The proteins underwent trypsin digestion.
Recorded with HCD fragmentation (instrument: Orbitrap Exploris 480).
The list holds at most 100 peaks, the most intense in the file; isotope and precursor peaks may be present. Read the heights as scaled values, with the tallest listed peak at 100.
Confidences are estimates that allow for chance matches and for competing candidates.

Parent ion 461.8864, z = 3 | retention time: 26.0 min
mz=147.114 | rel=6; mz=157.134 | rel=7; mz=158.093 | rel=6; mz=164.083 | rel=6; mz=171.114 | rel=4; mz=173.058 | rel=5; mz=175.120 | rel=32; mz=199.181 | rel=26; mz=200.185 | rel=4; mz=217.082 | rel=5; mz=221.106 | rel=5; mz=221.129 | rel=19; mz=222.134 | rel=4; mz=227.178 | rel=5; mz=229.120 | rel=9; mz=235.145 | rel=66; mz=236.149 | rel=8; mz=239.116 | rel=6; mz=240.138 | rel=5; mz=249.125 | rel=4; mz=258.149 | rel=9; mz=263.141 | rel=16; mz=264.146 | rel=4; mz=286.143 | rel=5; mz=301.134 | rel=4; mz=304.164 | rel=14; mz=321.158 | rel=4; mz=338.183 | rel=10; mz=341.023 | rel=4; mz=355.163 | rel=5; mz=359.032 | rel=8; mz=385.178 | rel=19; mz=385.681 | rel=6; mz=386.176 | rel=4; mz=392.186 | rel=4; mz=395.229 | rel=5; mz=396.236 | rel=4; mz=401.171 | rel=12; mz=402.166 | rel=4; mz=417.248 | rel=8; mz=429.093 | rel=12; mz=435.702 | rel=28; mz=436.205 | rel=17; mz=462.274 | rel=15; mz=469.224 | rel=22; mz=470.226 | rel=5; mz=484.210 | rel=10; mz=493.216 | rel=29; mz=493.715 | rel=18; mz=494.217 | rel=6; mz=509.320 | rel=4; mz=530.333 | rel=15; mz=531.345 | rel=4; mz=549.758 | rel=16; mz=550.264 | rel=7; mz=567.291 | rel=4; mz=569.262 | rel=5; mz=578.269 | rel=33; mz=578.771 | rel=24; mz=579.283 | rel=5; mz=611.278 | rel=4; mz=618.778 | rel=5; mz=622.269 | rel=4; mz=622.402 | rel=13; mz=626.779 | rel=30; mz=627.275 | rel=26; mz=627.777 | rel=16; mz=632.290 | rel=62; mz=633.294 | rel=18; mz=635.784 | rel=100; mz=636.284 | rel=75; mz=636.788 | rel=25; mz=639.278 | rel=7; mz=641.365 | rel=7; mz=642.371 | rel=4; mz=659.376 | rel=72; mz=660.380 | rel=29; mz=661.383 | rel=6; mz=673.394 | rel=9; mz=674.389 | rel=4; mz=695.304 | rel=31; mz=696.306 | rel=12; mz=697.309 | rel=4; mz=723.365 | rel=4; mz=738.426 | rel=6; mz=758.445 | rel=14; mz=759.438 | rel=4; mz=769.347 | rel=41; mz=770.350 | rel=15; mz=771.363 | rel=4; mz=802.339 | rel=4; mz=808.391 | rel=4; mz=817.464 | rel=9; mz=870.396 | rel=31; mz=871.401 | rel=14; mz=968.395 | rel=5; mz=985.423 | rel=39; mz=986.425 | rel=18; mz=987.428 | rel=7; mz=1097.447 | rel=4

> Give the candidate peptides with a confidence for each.
IN[+0.9840]GLDTHFM[+15.9949]YR
Probability correct: 98%

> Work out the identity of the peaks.
635.784 y(10)++, 636.284 y(10)++ M+1, 632.290 y(4), 769.347 y(5), 985.423 y(7), 578.269 y(9)++, 175.120 y(1), 870.396 y(6), 626.779 y(10)-H2O++, 493.216 y(7)++, 435.702 y(6)++, 627.275 y(10)-H2O++ M+1, 636.788 y(10)++ M+2, 578.771 y(9)++ M+1, 385.178 y(5)++, 633.294 y(4) M+1, 986.425 y(7) M+1, 493.715 y(7)++ M+1, 436.205 y(6)++ M+1, 627.777 y(10)-H2O++ M+2, 549.758 y(8)++, 770.350 y(5) M+1, 871.401 y(6) M+1, 401.171 int(N[+0.9840]GLD), 484.210 y(7)-H2O++, 338.183 y(2), 258.149 a(3), 229.120 b(2), 550.264 y(8)++ M+1, 987.428 y(7) M+2, 239.116 int(TH), 494.217 y(7)++ M+2, 385.681 y(5)++ M+1, 158.093 y(1)-NH3, 968.395 y(7)-NH3, 173.058 int(N[+0.9840]G), 221.106 int(TH-H2O), 217.082 int(DT), 569.262 y(9)-H2O++, 286.143 b(3), 321.158 y(2)-NH3, 171.114 int(GL)

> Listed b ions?
b2 and b3.

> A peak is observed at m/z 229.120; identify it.
The signal at m/z 229.120 corresponds to b(2), namely the first 2 residues (IN), charge 1+.

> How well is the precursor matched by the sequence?
Taking 461.8836 as the calculated m/z, the error equals +6.1 ppm.